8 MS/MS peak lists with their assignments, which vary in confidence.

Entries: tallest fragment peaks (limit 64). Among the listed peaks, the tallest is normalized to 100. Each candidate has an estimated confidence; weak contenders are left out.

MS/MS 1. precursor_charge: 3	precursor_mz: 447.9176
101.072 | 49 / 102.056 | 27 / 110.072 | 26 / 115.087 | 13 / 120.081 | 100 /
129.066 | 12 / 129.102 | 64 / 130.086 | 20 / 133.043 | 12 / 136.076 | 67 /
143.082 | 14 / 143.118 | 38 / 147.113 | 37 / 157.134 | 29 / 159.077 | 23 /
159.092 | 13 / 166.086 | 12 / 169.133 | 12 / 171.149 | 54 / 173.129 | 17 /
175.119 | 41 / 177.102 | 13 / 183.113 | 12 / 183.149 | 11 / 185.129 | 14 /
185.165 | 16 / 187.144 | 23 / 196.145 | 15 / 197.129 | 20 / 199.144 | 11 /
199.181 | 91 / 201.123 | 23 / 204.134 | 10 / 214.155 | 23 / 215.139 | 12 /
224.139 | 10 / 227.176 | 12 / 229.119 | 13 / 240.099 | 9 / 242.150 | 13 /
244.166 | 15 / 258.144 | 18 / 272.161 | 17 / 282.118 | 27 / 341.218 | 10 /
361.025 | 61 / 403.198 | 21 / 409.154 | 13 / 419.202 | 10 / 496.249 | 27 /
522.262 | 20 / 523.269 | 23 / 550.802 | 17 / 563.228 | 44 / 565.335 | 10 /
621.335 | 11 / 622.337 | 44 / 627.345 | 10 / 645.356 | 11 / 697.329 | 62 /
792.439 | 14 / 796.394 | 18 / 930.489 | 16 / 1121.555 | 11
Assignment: QLVEQVEQIQK
Probability: 0.75
Observed mass: 1340.731 Da
Peaks accounted for:
- 101.072: a1
- 102.056: Imm-E
- 129.102: y1-18
- 130.086: y1-17
- 147.113: y1
- 214.155: a2
- 224.139: b2-18
- 242.150: b2
- 258.144: y2-17
- 341.218: b3
- 550.802: y9^2
- 627.345: y5-18
- 645.356: y5

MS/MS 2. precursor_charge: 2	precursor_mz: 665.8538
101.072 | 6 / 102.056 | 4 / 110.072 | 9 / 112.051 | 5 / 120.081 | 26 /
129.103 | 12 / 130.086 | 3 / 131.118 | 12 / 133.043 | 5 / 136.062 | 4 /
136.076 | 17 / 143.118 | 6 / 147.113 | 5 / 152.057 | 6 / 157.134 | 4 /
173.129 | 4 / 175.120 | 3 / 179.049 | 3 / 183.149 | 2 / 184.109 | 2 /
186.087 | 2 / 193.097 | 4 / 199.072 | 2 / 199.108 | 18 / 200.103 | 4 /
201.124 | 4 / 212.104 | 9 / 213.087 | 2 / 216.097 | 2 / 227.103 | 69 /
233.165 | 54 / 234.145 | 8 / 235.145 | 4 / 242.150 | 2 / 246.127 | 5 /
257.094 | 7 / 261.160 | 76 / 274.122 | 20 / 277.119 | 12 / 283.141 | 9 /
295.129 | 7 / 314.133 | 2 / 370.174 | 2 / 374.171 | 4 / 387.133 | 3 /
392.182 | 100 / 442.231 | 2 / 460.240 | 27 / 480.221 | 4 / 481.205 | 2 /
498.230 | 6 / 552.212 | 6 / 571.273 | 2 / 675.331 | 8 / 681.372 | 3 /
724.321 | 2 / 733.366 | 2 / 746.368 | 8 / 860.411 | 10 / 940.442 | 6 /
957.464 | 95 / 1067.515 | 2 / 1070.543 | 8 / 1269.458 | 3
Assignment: FLIPNASQPESK
Probability: 0.99
Monoisotopic mass: 1329.6929 Da
Mass error: +0.1 ppm
Observed mass: 1329.693 Da
Peaks accounted for:
- 101.072: Imm-Q
- 102.056: Imm-E
- 120.081: Imm-F
- 129.103: y1-18
- 130.086: y1-17
- 147.113: y1
- 184.109: int PN-28
- 186.087: int NA
- 199.108: int PE-28
- 212.104: int PN
- 216.097: int SQ
- 227.103: int PE
- 233.165: a2
- 234.145: y2
- 261.160: b2
- 283.141: int PNA
- 314.133: int PES
- 370.174: int PNAS
- 442.231: y4-18
- 460.240: y4
- 498.230: int PNASQ
- 571.273: y5-17
- 675.331: y6
- 746.368: y7
- 860.411: y8
- 940.442: y9-17
- 957.464: y9
- 1070.543: y10

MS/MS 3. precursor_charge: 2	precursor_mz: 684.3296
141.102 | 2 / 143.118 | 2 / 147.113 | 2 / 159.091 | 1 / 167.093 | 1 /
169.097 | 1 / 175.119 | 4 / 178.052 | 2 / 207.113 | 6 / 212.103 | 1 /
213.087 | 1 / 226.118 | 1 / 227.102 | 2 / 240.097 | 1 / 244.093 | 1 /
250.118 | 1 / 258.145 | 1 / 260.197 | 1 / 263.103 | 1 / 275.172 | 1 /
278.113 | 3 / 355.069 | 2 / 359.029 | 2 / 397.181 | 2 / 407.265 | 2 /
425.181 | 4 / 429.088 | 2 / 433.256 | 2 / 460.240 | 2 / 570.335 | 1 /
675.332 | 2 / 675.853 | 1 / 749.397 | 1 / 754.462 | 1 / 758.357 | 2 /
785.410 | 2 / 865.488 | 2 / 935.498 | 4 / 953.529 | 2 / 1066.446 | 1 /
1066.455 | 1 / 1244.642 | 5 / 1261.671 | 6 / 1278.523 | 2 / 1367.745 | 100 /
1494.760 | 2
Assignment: HPDFLPYDHAR
Probability: 0.60
Observed mass: 1366.645 Da
Peaks accounted for:
- 175.119: y1
- 675.332: p-18^2
- 758.357: y6

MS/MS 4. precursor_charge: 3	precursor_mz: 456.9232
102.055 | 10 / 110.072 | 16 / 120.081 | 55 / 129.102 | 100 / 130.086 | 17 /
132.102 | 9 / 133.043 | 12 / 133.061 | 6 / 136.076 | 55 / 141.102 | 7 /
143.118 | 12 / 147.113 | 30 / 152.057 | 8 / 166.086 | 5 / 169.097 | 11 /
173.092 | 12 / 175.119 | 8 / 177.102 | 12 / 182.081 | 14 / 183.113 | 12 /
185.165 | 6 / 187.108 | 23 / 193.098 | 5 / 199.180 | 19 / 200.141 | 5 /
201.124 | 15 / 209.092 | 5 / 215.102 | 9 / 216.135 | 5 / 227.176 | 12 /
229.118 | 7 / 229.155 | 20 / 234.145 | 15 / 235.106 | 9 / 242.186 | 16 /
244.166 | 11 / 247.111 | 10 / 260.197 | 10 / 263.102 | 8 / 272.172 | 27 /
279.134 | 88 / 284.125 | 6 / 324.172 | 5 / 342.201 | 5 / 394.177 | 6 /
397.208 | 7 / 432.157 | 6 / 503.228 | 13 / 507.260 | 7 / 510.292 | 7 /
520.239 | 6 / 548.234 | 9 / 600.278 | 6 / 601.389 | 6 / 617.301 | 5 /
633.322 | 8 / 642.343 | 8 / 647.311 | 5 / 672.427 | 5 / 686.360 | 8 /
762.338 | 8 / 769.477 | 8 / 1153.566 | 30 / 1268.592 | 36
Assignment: VKDC(cam)PPADLIIK
Probability: 0.90
Monoisotopic mass: 1367.7483 Da
Mass error: -0.4 ppm
Observed mass: 1367.748 Da
Peaks accounted for:
- 129.102: y1-18
- 130.086: y1-17
- 133.043: Imm-C(cam)
- 147.113: y1
- 242.186: y2-18
- 260.197: y2
- 503.228: b4
- 600.278: b5
- 601.389: y5
- 672.427: y6
- 769.477: y7

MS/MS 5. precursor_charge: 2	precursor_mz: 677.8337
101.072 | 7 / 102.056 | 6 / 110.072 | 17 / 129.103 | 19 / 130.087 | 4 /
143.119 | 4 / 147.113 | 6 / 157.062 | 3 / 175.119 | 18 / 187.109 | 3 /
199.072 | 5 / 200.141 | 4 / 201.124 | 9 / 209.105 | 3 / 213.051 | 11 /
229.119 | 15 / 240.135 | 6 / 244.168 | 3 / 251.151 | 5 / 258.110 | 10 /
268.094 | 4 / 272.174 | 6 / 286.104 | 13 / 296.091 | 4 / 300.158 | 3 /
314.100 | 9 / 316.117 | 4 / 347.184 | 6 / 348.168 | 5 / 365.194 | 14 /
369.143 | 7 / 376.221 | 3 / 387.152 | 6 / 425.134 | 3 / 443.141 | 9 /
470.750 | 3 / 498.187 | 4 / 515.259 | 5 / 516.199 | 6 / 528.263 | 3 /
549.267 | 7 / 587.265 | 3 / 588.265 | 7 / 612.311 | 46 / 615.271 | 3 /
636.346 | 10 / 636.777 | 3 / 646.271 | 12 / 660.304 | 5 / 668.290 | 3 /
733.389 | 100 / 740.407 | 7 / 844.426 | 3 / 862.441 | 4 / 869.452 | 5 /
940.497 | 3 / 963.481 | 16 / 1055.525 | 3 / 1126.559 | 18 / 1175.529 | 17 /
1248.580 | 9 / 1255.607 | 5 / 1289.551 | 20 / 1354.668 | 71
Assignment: VEADAEKPGPADR
Probability: 0.99
Monoisotopic mass: 1353.6525 Da
Mass error: +0.3 ppm
Observed mass: 1353.653 Da
Peaks accounted for:
- 102.056: Imm-E
- 175.119: y1
- 201.124: a2
- 229.119: b2
- 258.110: int ADA
- 300.158: b3
- 316.117: int EAD
- 387.152: int EADA
- 470.750: y9^2
- 515.259: y5
- 528.263: y10^2
- 612.311: y6
- 615.271: b6
- 740.407: y7
- 869.452: y8
- 940.497: y9
- 1055.525: y10
- 1126.559: y11
- 1255.607: y12
- 1354.668: p

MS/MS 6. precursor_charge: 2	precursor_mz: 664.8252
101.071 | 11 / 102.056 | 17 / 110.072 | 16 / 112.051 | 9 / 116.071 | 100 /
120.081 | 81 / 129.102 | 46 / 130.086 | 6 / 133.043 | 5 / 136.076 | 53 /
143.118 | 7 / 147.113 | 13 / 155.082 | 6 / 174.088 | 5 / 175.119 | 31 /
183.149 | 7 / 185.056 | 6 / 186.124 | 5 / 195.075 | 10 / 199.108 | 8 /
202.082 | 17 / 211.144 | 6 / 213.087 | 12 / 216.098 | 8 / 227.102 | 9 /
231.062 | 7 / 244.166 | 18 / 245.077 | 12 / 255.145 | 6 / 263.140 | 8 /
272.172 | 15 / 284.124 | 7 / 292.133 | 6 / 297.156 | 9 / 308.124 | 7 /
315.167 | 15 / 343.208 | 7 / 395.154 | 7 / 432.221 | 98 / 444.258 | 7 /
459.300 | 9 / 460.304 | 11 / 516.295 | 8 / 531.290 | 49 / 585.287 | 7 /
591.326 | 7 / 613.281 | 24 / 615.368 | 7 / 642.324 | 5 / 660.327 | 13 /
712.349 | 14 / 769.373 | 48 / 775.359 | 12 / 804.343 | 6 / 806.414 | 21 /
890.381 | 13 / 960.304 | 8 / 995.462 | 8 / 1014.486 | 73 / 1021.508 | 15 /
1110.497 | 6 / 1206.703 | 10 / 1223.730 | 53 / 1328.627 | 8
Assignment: NSLPLQEEENR
Probability: 0.90
Monoisotopic mass: 1327.6368 Da
Mass error: -0.7 ppm
Observed mass: 1327.636 Da
Peaks accounted for:
- 101.071: Imm-Q
- 102.056: Imm-E
- 174.088: a2
- 175.119: y1
- 185.056: b2-17
- 202.082: b2
- 297.156: b3-18
- 315.167: b3
- 804.343: y6
- 1014.486: y8

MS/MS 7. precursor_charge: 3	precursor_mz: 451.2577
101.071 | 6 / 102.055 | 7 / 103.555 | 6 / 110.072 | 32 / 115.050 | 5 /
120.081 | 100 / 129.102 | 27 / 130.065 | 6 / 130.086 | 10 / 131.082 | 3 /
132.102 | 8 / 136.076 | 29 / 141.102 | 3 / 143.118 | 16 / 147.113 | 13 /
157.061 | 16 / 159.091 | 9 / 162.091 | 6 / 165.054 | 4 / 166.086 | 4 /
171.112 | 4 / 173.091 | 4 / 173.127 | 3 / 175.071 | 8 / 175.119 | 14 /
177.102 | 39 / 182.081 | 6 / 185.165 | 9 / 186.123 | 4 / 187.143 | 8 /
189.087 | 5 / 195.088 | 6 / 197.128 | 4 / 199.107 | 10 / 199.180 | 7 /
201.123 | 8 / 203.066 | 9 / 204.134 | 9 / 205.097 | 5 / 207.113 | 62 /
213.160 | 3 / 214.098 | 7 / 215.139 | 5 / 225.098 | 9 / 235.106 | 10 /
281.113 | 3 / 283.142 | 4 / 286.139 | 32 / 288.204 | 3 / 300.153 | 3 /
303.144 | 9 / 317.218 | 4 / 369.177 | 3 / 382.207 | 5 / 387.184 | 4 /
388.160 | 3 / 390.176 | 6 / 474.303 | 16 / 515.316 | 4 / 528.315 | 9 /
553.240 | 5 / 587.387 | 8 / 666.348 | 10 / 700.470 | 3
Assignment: SDTLGHILPTLGK
Probability: 0.90
Monoisotopic mass: 1350.7507 Da
Mass error: +0.4 ppm
Observed mass: 1350.751 Da
Peaks accounted for:
- 110.072: Imm-H
- 129.102: y1-18
- 130.086: y1-17
- 147.113: y1
- 175.071: a2
- 186.123: y2-18
- 201.123: y4-17^2
- 203.066: b2
- 204.134: y2
- 317.218: y3
- 515.316: y5

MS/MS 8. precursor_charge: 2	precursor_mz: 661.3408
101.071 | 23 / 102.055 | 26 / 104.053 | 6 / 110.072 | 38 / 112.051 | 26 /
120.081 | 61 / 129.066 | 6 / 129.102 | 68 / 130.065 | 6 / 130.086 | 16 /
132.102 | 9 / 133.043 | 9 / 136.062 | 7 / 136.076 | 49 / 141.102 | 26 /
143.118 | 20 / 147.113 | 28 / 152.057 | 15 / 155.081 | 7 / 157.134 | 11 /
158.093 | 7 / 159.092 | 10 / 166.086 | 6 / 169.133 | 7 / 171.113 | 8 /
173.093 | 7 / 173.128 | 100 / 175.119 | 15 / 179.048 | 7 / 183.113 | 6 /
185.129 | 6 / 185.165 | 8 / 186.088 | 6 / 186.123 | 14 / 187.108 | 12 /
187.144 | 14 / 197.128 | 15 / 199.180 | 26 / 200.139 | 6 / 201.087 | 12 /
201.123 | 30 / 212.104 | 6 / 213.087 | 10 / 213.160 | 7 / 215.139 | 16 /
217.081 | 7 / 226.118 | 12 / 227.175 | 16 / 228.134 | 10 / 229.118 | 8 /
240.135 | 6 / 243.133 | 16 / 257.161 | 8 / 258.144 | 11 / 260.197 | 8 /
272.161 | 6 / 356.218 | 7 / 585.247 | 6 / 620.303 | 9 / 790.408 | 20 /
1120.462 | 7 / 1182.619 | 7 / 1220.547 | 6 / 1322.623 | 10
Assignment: EAFAIGLGGGSASGK
Probability: 0.80
Observed mass: 1320.667 Da
Peaks accounted for:
- 102.055: a1
- 120.081: Imm-F
- 129.102: y1-18
- 130.086: y1-17
- 147.113: y1
- 173.093: a2
- 186.123: y2-18
- 187.108: y2-17
- 201.087: b2
- 620.303: y8
- 790.408: y10

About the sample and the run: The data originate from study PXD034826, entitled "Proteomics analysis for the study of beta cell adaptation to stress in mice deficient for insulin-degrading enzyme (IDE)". Material from Mus musculus was analysed. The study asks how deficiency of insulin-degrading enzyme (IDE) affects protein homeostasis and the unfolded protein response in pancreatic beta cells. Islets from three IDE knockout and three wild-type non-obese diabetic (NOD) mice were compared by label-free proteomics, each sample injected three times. For digestion, trypsin was used. MS/MS acquired on timsTOF. Where isotope peaks gave a fragment's charge, it was converted to its singly charged m/z.